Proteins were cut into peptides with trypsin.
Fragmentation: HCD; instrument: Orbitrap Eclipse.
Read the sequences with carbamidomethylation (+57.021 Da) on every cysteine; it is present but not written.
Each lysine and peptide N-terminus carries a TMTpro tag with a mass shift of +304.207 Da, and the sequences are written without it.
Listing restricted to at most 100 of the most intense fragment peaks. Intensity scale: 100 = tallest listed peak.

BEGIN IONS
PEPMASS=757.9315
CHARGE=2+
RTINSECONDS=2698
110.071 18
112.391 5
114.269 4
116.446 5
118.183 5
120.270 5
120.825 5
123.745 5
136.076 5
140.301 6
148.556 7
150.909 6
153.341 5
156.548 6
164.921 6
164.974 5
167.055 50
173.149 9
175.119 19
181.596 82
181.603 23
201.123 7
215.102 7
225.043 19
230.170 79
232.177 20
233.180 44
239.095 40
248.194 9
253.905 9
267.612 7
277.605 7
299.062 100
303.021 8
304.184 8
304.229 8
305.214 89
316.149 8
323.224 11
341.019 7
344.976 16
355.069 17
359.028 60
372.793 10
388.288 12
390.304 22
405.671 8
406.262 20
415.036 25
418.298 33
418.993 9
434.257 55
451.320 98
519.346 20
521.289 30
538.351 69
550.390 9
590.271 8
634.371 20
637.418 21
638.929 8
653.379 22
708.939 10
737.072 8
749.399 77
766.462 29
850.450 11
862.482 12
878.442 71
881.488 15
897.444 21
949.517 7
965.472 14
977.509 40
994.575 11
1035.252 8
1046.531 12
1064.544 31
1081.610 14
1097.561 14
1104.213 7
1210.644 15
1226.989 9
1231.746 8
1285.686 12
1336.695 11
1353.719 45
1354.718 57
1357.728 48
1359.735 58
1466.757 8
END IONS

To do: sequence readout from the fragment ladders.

Precursor m/z 757.9315 at 2+ works out to 1513.848 Da neutral mass.

y fragments, read from the C-terminus, starting with one water and one proton (19.018):
y1 451.320: +432.302 = K(+304.21)
y2 538.351: +87.031 = S
y3 637.418: +99.067 = V
y4 766.462: +129.044 = E
y5 881.488: +115.026 = D
y6 994.575: +113.087 = L/I
y7 1081.610: +87.035 = S
Delta (MH+ - last y): 433.25 = E with the terminal +304.21

For the b series, read from the N-terminus and start from a proton (1.007):
b1 434.257: +433.250 = E with the terminal +304.21
b2 521.289: +87.032 = S
b3 634.371: +113.082 = L/I
b4 749.399: +115.028 = D
b5 878.442: +129.043 = E
b6 977.509: +99.067 = V
b7 1064.544: +87.035 = S
Final b -> MH+ less water: 432.30 = K(+304.21)

The matched peptide is ESLDEVSK, calculated mass 1513.848 Da. The masses do not tell L from I, so that choice is not read from the ladders.

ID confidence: 99%
Explained peaks: 451.320 (y1+ +K) | 538.351 (y2+ +S) | 637.418 (y3+ +V) | 766.462 (y4+ +E) | 881.488 (y5+ +D) | 994.575 (y6+ +L) | 1081.610 (y7+ +S) | 434.257 (b1+ +E) | 521.289 (b2+ +S) | 634.371 (b3+ +L) | 749.399 (b4+ +D) | 878.442 (b5+ +E) | 977.509 (b6+ +V) | 1064.544 (b7+ +S) | 1046.531 (b7-H2O+) | 406.262 (a1+) | 850.450 (a5+) | 949.517 (a6+) | 316.149 (internal SLD) | 305.214 (intact tag)